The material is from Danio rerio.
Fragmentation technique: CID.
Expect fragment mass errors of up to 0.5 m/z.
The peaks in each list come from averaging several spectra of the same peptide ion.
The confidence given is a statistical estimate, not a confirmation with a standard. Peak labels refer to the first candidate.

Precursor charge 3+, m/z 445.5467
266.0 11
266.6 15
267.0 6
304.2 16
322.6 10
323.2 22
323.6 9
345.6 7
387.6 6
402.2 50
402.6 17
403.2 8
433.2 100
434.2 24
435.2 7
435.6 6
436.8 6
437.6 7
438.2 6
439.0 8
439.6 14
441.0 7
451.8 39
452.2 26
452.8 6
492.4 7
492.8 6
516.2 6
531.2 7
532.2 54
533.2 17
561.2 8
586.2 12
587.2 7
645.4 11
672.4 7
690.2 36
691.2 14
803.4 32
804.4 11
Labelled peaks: 304.2 [y2]; 433.2 [y3]; 532.2 [y4]; 266.6 [y4^2+]; 645.4 [y5]; 323.2 [y5^2+]; 387.6 [y6^2+]; 561.2 [b6]; 690.2 [b7]; 345.6 [b7^2+]; 803.4 [b8]; 402.2 [b8^2+]; 451.8 [b9^2+]; 516.2 [b10^2+]; 439.6 [p-H2O^3+]; 434.2 [y3 M+1]; 533.2 [y4 M+1]; 691.2 [b7 M+1]; 804.4 [b8 M+1]
Peptide candidates:
  MDATAAELVEER (90%)
Molecular formula: C54H91N15O22S
Calculated mass: 1333.6184 Da
Bonds covered: 5 of 11
Order taken from the database: M1-A6, E11-R12